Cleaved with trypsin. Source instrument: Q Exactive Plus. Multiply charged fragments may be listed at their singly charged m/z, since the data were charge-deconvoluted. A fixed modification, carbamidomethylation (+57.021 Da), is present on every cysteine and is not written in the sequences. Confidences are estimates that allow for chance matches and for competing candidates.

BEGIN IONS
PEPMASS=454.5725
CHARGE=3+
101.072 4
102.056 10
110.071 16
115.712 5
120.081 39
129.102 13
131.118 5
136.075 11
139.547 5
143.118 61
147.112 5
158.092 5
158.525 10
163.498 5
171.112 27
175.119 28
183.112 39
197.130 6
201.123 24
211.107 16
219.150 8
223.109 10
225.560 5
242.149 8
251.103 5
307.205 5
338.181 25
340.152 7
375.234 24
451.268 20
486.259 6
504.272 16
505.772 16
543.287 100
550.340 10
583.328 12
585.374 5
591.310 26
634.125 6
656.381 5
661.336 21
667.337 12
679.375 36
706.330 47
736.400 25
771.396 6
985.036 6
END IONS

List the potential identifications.
RESLGLDSESIR (almost certain, 99%)

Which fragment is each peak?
{"y1": 175.12, "y3": 375.23, "y4": 504.27, "y5": 591.31, "y6": 706.33, "b4": 486.26, "b5": 543.29, "b6": 656.38, "b7": 771.40, "y1-NH3": 158.09, "immonium E": 102.06}

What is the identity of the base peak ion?
The ion observed at m/z 543.287 is b5. It represents the first 5 residues (RESLG), charge 1+.